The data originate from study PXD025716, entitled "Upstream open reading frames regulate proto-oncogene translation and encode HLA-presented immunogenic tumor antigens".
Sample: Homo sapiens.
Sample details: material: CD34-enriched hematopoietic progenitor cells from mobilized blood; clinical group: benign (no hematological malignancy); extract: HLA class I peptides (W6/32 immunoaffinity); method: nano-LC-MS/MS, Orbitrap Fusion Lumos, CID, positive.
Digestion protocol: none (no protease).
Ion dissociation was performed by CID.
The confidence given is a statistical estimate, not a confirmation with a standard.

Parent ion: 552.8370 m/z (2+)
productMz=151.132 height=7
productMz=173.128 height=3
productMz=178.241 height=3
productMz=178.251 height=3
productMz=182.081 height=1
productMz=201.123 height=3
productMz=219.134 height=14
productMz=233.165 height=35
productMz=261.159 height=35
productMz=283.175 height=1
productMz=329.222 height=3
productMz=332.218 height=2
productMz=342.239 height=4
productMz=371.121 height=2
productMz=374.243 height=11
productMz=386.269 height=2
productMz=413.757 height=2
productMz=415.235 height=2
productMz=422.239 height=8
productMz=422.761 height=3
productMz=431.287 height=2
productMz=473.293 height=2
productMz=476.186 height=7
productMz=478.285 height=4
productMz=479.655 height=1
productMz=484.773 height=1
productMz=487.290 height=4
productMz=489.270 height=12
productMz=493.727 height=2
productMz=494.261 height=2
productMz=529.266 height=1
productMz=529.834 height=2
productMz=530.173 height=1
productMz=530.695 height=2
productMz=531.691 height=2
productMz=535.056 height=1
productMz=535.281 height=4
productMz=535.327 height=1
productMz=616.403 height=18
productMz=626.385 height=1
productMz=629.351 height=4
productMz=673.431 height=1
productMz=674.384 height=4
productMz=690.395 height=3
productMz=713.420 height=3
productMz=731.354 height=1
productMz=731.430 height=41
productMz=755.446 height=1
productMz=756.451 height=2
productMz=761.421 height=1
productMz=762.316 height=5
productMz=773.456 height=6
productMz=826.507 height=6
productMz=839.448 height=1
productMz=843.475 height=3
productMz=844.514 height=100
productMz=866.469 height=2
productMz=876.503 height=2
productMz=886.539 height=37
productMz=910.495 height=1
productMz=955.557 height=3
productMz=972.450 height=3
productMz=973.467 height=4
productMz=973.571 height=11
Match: FLLDGKVLSL [0.99]
Monoisotopic mass: 1103.6590 Da; Error: +0.4 ppm; Matched intensity: 77%; Bond coverage: 7 of 9; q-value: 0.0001; Taxon: Homo sapiens; Measured neutral mass: 1103.659 Da
What each peak is: y2 (219.134) | y3 (332.218) | y4 (431.287) | y6 (616.403) | y7 (731.430) | y8 (844.514) | y8++ (422.761) | b2 (261.159) | b3 (374.243) | b4 (489.270) | b6 (674.384) | b7 (773.456) | b8 (886.539) | b9 (973.571) | b9++ (487.290) | y2-H2O (201.123) | y7-H2O (713.420) | y8-H2O (826.507) | y8-H2O++ (413.757) | b7-H2O (755.446) | b9-H2O (955.557) | b9-H2O++ (478.285) | a2 (233.165)